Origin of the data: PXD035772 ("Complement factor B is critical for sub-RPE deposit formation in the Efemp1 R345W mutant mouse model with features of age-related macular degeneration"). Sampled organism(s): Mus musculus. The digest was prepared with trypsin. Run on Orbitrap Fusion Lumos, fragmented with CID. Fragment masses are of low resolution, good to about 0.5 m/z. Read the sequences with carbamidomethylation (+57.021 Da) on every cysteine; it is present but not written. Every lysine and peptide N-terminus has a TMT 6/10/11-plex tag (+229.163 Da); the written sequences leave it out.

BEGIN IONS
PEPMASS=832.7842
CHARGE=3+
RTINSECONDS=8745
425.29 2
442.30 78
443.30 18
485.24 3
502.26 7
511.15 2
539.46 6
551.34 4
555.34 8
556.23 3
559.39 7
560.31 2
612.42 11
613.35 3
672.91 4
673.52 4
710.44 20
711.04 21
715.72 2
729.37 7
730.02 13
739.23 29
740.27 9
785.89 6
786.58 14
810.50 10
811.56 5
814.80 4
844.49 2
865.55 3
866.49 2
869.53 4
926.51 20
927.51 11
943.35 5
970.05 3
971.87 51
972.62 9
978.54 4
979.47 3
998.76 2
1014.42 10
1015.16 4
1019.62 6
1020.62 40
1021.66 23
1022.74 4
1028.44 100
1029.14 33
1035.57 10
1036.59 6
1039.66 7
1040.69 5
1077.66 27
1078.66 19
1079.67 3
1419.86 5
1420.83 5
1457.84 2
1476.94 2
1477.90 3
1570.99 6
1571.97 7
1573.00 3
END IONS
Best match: GSQGPPGPIGPP[Oxidation]GLIGEQGIP[Oxidation]GPR
Estimated confidence: low, 60%
Marked peaks: y4-NH3 (425.29); y4 (442.30); y4+i (443.30); b3-NH3 (485.24); b3 (502.26); y5 (555.34); y5+i (556.23); b4 (559.39); b4+i (560.31); y6 (612.42); y6+i (613.35); b13²⁺ (672.91); y14²⁺ (710.44); y15²⁺ (739.23); b7 (810.50); b7+i (811.56); y8 (869.53); y9 (926.51); y9+i (927.51); b19²⁺ (971.87); b9 (1020.62); b9+i (1021.66); b20²⁺ (1028.44); y10 (1039.66); y10+i (1040.69); b10 (1077.66); b10+i (1078.66); y14 (1419.86); y14+i (1420.83); b14 (1457.84); y15 (1476.94); b15 (1570.99); b15+i (1571.97)